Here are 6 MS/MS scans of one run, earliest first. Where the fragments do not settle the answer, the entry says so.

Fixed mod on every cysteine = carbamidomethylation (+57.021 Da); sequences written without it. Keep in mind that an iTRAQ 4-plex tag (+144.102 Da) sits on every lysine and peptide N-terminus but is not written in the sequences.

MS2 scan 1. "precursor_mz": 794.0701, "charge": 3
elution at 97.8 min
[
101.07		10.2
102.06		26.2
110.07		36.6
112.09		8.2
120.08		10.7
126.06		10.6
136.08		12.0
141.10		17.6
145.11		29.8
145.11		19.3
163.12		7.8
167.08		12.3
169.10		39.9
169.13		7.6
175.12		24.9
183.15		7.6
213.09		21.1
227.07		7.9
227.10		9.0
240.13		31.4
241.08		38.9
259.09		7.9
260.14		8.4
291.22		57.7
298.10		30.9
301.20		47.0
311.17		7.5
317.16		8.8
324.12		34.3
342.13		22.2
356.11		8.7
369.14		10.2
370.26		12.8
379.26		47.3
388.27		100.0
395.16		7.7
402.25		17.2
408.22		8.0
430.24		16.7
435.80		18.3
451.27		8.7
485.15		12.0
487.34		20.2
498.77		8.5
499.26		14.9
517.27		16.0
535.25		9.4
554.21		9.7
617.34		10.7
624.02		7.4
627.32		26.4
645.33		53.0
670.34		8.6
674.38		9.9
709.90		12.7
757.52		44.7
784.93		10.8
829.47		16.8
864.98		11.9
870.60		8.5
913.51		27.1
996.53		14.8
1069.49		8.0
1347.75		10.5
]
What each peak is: 101.07 is imm(Q), 102.06 is imm(E), 145.11 is tag ion, 260.14 is b(1), 291.22 is y(1), 317.16 is b(2), 370.26 is y(2)-18, 379.26 is y(4)^2, 388.27 is y(2), 402.25 is a(3), 430.24 is b(3), 435.80 is y(5)^2, 499.26 is b(4)-18, 517.27 is b(4), 617.34 is a(5), 627.32 is b(5)-18, 645.33 is b(5), 757.52 is y(4), 870.60 is y(5), 1069.49 is b(9)-98
Peptide call: N(deam)GLSQPS(ph)EEEVDIPKPK 55%; something else 45%

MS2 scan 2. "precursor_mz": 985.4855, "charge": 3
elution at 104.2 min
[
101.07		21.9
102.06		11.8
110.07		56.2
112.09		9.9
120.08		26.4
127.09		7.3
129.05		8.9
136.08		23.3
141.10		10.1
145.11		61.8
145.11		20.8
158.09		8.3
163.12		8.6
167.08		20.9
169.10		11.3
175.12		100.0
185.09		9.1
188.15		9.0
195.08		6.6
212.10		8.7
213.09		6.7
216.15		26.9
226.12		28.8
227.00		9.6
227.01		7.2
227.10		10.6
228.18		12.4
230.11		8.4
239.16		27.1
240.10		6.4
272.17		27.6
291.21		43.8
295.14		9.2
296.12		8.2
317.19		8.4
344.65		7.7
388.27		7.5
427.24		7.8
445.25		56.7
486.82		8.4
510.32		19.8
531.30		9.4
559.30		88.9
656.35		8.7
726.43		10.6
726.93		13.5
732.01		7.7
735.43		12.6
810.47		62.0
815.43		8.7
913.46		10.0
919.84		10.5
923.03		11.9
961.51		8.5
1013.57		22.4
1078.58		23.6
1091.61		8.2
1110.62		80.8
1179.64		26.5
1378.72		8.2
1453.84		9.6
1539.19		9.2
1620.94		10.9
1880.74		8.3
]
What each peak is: 101.07 is imm(Q), 112.09 is imm(R-17), 141.10 is int(PA-28), 145.11 is tag ion, 158.09 is y(1)-17, 167.08 is int(PS-18), 169.10 is int(PA), 175.12 is y(1), 185.09 is int(PS), 188.15 is a(1), 212.10 is int(NP), 216.15 is b(1), 226.12 is int(PQ), 230.11 is int(TQ), 317.19 is b(2), 427.24 is b(3)-18, 445.25 is b(3), 531.30 is a(4), 559.30 is b(4), 656.35 is b(5), 726.43 is y(13)-98^2, 726.93 is y(13)-98^2 M+1, 810.47 is y(15)-98^2, 913.46 is b(8)-98, 923.03 is y(17)-98^2, 1013.57 is y(10), 1110.62 is y(11), 1179.64 is y(12)-98
Peptide call: ATQNPSTS(ph)PQPAKS(ph)PPSVNSVAALR picked at isotope +1 60%; ATQNPS(ph)TSPQPAKS(ph)PPSVNSVAALR picked at isotope +1 25%; ATQNPST(ph)SPQPAKS(ph)PPSVNSVAALR picked at isotope +1 15%
The peaks do not settle the modification site.

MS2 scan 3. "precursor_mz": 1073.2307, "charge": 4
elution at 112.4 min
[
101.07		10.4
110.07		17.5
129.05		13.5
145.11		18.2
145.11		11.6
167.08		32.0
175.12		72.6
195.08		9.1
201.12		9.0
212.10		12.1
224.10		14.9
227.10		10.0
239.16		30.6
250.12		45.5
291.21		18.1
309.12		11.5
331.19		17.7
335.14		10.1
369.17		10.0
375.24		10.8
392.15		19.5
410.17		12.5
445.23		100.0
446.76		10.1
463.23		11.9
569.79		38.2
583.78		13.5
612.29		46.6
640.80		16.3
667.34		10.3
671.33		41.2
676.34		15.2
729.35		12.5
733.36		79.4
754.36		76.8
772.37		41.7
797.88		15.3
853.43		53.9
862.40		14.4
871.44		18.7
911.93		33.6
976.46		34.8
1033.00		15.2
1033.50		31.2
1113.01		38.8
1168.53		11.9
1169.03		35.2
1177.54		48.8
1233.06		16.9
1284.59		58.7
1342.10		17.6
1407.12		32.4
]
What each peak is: 101.07 is imm(Q), 110.07 is imm(H), 145.11 is tag ion, 175.12 is y(1), 201.12 is int(TV), 212.10 is int(NP), 227.10 is int(PE), 331.19 is b(1), 375.24 is y(3), 445.23 is b(2), 671.33 is b(4), 733.36 is y(12)^2, 754.36 is b(5)-18, 772.37 is b(5), 797.88 is y(13)^2, 853.43 is b(6)-18, 862.40 is y(14)^2, 871.44 is b(6), 911.93 is y(15)^2, 976.46 is y(16)^2, 1033.00 is y(17)^2, 1033.50 is y(17)^2 M+1, 1113.01 is y(18)^2, 1168.53 is y(19)-17^2, 1169.03 is y(19)-17^2 M+1, 1284.59 is y(21)^2, 1342.10 is y(22)^2
Peptide call: WNPETVES(ph)PGGVEDSQQCLEVEEGPEREQHQESLR picked at isotope +1 90%
Modifications: phosphorylation on S8
Chemical formula: C172[13C]3H271N51[15N]O70PS

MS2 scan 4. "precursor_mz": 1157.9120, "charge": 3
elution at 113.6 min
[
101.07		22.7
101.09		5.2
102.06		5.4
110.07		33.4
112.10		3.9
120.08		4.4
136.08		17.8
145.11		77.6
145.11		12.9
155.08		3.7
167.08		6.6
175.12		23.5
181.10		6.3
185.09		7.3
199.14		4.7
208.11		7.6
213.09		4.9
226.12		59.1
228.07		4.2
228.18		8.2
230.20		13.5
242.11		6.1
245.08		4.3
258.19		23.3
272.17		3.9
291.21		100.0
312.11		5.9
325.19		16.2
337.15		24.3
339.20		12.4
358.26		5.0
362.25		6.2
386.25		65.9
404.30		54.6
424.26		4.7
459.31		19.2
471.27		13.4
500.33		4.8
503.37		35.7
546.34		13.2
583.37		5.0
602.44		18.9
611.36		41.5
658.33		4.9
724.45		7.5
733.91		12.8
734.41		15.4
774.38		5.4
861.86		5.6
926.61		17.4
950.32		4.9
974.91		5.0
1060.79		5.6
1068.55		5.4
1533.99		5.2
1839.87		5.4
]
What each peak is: 101.07 is imm(Q), 102.06 is imm(E), 110.07 is imm(H), 145.11 is tag ion, 185.09 is int(PD-28), 199.14 is int(VV), 213.09 is int(PD), 226.12 is int(QP), 230.20 is a(1), 245.08 is int(DE), 258.19 is b(1), 291.21 is y(1), 325.19 is int(PQV), 339.20 is int(PQL), 358.26 is a(2), 386.25 is b(2), 404.30 is y(2), 424.26 is int(PQVV), 503.37 is y(3), 583.37 is a(4), 602.44 is y(4), 611.36 is b(4), 724.45 is b(5), 926.61 is y(7)
Peptide call: IQPQLPDEDGNHS(ph)DKEDEQPQVVVLK picked at isotope +2 70%; IQPQLPDEDGN(deam)HS(ph)DKEDEQPQVVVLK picked at isotope +1 15%; something else 15%
A deamidated peptide is hard to tell from a heavier isotope of the unmodified one.

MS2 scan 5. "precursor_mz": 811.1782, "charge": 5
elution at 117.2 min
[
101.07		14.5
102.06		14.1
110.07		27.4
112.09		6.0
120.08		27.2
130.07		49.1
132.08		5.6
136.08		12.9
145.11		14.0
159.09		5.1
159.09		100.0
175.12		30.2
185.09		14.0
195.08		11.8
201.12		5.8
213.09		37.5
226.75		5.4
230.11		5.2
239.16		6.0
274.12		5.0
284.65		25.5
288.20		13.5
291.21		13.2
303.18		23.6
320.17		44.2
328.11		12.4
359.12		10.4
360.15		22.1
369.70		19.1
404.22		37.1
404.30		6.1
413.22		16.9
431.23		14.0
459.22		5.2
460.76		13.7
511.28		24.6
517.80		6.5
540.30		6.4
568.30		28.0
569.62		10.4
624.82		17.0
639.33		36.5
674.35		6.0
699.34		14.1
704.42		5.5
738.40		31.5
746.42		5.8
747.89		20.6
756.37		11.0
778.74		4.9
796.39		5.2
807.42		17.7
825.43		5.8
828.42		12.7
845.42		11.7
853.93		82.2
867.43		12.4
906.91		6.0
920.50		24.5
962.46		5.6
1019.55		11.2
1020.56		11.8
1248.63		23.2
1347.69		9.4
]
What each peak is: 101.07 is imm(Q), 102.06 is imm(E), 110.07 is imm(H), 112.09 is imm(R-17), 120.08 is imm(F), 145.11 is tag ion, 159.09 is imm(W), 175.12 is y(1), 185.09 is int(DP-28), 201.12 is int(SI), 213.09 is int(DP), 230.11 is int(TQ), 284.65 is b(5)^2, 303.18 is b(2), 320.17 is b(6)^2, 328.11 is int(DPD), 359.12 is int(QDD), 360.15 is int(PDF), 369.70 is b(7)^2, 404.22 is b(8)-18^2, 413.22 is b(8)^2, 431.23 is b(4), 459.22 is int(PDFV), 460.76 is y(6)^2, 511.28 is b(10)-18^2, 540.30 is a(5), 568.30 is b(5), 569.62 is y(13)^3, 624.82 is y(9)^2, 639.33 is b(6), 674.35 is y(10)^2, 699.34 is b(13)^2, 704.42 is y(4), 738.40 is b(7), 747.89 is y(11)^2, 756.37 is b(15)^2, 796.39 is y(12)-18^2, 807.42 is b(8)-18, 825.43 is b(8), 845.42 is y(13)-17^2, 853.93 is y(13)^2, 906.91 is b(18)^2, 920.50 is y(6), 1019.55 is y(7), 1020.56 is y(7) M+1, 1248.63 is y(9), 1347.69 is y(10)
Peptide call: ASAGHAVSITQDDGGADDWETDPDFVNDVSEKEQR picked at isotope +2 99%
Modifications: only the fixed ones
Chemical formula: C164[13C]6H257N47[15N]2O66

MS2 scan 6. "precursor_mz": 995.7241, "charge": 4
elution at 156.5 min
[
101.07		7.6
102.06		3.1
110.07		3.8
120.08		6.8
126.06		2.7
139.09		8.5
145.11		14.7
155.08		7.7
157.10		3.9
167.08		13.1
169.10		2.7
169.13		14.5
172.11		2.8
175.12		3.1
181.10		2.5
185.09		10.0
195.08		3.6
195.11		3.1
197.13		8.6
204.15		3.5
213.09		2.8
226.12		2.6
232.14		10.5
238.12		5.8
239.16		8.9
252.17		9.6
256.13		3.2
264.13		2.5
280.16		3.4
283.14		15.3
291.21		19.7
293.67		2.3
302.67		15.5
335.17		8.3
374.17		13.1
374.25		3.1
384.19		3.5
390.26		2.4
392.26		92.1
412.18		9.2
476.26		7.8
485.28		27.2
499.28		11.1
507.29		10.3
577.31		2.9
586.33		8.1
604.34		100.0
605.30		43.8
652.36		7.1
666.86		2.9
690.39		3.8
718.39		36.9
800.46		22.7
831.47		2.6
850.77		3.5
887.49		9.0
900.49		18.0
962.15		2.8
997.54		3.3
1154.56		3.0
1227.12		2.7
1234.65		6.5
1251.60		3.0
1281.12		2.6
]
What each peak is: 101.07 is imm(Q), 102.06 is imm(E), 120.08 is imm(F), 145.11 is tag ion, 155.08 is int(PG), 157.10 is int(PS-28), 167.08 is int(PS-18), 169.10 is int(PA), 169.13 is int(VP-28), 185.09 is int(PS), 195.11 is int(PP), 197.13 is int(VP), 204.15 is a(1), 213.09 is int(PD), 226.12 is int(APG), 232.14 is b(1), 238.12 is int(PSA-18), 256.13 is int(PSA), 283.14 is int(PGQ), 291.21 is y(1), 293.67 is y(4)-18^2, 302.67 is y(4)^2, 374.17 is int(PFE), 374.25 is y(2)-18, 392.26 is y(2), 412.18 is int(PGQE), 476.26 is b(3), 507.29 is y(3), 577.31 is a(4), 586.33 is y(4)-18, 604.34 is y(4), 605.30 is b(4), 690.39 is a(5), 718.39 is b(5), 800.46 is y(6), 831.47 is b(6), 887.49 is y(7), 900.49 is b(7)-98
Peptide call: SPFEIIS(ph)PPAS(ph)PPEMTGQRVPSAPGQESPVPDTK picked at isotope +1 45%; SPFEIIS(ph)PPAS(ph)PPEMTGQRVPSAPGQ(deam)ESPVPDTK 10%; SPFEIIS(ph)PPAS(ph)PPEMTGQ(deam)RVPSAPGQESPVPDTK 10%; SPFEIIS(ph)PPASPPEMTGQRVPS(ph)APGQESPVPDTK picked at isotope +1 10%; something else 25%

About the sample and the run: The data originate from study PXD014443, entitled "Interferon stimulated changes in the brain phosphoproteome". Source species: Mus musculus. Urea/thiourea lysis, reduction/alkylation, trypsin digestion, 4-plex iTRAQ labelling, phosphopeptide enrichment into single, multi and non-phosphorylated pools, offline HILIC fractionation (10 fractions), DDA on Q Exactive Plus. Sample details: material: primary astrocytes; extract: singly phosphorylated peptides; fraction: 2. The digestion used trypsin.